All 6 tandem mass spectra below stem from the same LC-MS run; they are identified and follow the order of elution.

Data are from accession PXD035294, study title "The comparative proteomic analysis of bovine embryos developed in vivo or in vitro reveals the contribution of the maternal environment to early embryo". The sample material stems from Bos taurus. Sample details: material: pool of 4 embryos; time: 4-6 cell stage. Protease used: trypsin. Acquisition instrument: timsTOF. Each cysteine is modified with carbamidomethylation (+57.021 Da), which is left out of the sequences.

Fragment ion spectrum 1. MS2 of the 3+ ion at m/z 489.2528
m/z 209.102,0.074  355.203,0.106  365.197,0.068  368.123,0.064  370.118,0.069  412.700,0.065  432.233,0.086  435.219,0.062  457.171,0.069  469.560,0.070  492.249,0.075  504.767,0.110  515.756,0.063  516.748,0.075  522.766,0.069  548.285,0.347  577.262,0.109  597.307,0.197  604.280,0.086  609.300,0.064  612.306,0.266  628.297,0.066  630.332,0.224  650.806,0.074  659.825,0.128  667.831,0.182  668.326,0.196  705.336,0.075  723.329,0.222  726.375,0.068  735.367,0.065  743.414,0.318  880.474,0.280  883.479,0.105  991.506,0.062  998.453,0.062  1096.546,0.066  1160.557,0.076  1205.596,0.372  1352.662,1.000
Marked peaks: 355.20: y3 +AHK, 630.33: y5 +FQ, 743.41: y6 +L, 880.47: y7 +H, 504.77: y8^2+ +Q, 548.29: y9^2+ +S, 612.31: y10^2+ +Q, 1352.66: y11 +E, 723.33: b6, 492.25: b8^2+ +LF, 432.23: y7-NH3^2+, 991.51: y8-NH3, 1205.60: y10-H2O, 667.83: y11-H2O^2+, 668.33: y11-NH3^2+, 705.34: b6-H2O, 209.10: internal AH
Peptide: IEQSQHLFQAHK
Confidence: high
Close rivals: none
Monoisotopic mass: 1464.7474 Da | Precursor mass error: -7.4 ppm | Share of listed intensity explained: 68% | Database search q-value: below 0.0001 | Order taken from the database: A10-K12

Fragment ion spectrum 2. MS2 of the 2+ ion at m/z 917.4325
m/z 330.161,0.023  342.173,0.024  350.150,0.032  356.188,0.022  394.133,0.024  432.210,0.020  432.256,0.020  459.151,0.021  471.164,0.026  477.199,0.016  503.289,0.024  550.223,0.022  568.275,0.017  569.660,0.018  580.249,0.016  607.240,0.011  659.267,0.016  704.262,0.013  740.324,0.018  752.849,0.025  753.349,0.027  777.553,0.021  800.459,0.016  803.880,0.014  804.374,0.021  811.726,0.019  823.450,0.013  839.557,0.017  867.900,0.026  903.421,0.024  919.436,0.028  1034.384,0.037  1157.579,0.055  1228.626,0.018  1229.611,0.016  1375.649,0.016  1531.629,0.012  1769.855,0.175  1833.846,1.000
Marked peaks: 432.26: y3 +ERK, 503.29: y4 +A, 800.46: y7 +PLS, 1157.58: y11, 1228.63: y12 +A, 1375.65: y13 +M[Oxidation], 752.85: y14^2+ +E, 867.90: y16^2+ +ET, 330.16: b3 +VET, 1034.38: b10, 1531.63: b15, 659.27: b6-H2O, 1833.85: prec, 753.35: y14^2+ isotope
Peptide: VETEM[Oxidation]AGGNEPLSAERK
Confidence: fairly high
Close rivals: none
Monoisotopic mass: 1832.8574 Da | Precursor mass error: -3.8 ppm | Share of listed intensity explained: 67% | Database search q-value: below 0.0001 | Order taken from the database: E2-T3, G7-E10, P11-S13, R16-K17

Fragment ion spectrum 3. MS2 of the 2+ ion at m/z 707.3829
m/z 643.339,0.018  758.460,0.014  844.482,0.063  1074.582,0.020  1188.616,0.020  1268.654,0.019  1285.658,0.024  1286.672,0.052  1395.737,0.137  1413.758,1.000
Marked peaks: 844.48: y7, 1074.58: y9 +TE, 1188.62: y10 +N, 1285.66: y11 +P, 643.34: y11^2+, 1268.65: y11-NH3, 1413.76: prec
Peptide: KPNTESLELQVR
Confidence: fairly high
Close rivals: none
Monoisotopic mass: 1412.7623 Da | Precursor mass error: -7.8 ppm | Share of listed intensity explained: 85% | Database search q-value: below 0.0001 | Order taken from the database: T4-E5, S6-R12

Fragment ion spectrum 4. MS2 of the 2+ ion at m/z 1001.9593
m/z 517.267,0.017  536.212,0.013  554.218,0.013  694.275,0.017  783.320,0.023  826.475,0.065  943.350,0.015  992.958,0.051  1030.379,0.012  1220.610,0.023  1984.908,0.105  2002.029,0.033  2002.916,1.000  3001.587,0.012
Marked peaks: 517.27: y4, 826.48: y7 +PLV, 1220.61: y10 +CSF, 554.22: b5, 783.32: b8 +SAA, 943.35: b9 +C, 1030.38: b10 +S, 536.21: b5-H2O, 694.28: b7-H2O, 992.96: prec-H2O^2+, 2002.92: prec
Peptide: EHASESAACSFPLVQVDR
Confidence: fairly high
Close rivals: none
Monoisotopic mass: 2001.9214 Da | Precursor mass error: -8.7 ppm | Share of listed intensity explained: 89% | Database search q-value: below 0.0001 | Order taken from the database: E1-E5, S6-A8, P12-V14, Q15-R18

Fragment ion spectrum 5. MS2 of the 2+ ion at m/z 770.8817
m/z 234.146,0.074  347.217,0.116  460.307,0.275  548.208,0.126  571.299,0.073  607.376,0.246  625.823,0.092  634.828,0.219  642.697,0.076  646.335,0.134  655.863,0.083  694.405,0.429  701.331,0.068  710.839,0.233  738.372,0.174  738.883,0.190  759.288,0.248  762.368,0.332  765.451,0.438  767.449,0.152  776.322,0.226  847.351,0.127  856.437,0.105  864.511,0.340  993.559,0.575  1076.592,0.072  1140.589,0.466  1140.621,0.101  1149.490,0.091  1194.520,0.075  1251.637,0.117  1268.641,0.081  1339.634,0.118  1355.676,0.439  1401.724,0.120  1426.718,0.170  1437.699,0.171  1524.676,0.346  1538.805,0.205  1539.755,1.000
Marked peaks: 234.15: y2 +SK, 460.31: y4 +LL, 607.38: y5 +F, 694.41: y6 +S, 765.45: y7 +A, 864.51: y8 +V, 993.56: y9 +E, 1140.59: y10 +M[Oxidation], 1268.64: y11 +Q, 634.83: y11^2+, 1355.68: y12 +S, 1426.72: y13 +A, 548.21: b5, 776.32: b7 +EV, 847.35: b8 +A, 1194.52: b11 +SFL, 1076.59: y10-CH4SO, 1251.64: y11-NH3, 625.82: y11-H2O^2+, 759.29: b7-NH3, 738.88: prec-CH4SO^2+, 762.37: prec-NH3^2+
Peptide: NASQM[Oxidation]EVASFLLSK
Confidence: high
Close rivals: none
Monoisotopic mass: 1539.7603 Da | Precursor mass error: -7.4 ppm | Share of listed intensity explained: 61% | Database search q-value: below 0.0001 | Order taken from the database: S13-K14

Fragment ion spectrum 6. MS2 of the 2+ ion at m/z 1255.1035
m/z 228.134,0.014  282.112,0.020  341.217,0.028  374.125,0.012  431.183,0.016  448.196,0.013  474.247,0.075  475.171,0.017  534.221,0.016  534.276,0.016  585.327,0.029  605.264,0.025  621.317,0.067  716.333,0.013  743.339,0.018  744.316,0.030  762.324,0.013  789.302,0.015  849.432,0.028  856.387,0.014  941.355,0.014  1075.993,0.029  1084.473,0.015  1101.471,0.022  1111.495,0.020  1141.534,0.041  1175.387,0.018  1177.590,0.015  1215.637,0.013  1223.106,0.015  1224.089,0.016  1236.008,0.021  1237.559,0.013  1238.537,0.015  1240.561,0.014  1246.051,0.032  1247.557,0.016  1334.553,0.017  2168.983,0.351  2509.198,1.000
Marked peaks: 474.25: y4, 621.32: y5 +F, 849.43: y7 +EV, 2168.98: y18, 1141.53: y19^2+ +I, 228.13: b2 +NI, 341.22: b3 +I, 585.33: b5 +PF, 1075.99: y18-H2O^2+, 1223.11: prec-CH4SO^2+, 2509.20: prec
Peptide: NIIPFDQM[Oxidation]TIEDLNEVFPETK
Confidence: fairly high
Close rivals: none
Monoisotopic mass: 2508.2094 Da | Precursor mass error: -6.8 ppm | Share of listed intensity explained: 77% | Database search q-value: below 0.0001 | Order taken from the database: N1-I2, P4-F5, D6-N14, E15-V16, P18-K21